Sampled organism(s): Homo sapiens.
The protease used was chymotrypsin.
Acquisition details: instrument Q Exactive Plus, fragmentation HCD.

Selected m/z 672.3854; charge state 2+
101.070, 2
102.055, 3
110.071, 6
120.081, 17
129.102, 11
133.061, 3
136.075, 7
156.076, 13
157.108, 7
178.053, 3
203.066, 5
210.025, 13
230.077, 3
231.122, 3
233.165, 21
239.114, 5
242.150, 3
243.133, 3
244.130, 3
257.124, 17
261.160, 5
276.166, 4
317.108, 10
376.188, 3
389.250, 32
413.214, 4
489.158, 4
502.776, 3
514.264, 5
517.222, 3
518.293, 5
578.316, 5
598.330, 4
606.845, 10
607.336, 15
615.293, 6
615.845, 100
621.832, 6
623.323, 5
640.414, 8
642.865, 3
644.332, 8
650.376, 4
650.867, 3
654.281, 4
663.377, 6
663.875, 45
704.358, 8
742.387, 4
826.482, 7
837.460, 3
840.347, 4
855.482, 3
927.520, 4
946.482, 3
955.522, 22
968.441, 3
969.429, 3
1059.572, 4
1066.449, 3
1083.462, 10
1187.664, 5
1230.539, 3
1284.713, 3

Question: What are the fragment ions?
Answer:
- 102.055: imm. E
- 389.250: y3
- 518.293: y4
- 598.330: b10-NH3²⁺
- 606.845: b10²⁺
- 640.414: b5
- 663.377: precursor-H2O²⁺
- 663.875: precursor-NH3²⁺
- 704.358: y6
- 826.482: b7
- 927.520: a8
- 946.482: y8
- 955.522: b8
- 1059.572: y9
- 1187.664: y10

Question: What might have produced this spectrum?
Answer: {"RKLLEGEETRL": "99%"}

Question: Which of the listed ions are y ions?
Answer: y3, y4, y6, y8, y9 and y10.

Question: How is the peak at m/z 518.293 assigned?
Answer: Peak at m/z 518.293, assigned y4: the last 4 residues (ETRL), charge 1+.

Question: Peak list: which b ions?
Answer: b5, b7, b8 and b10.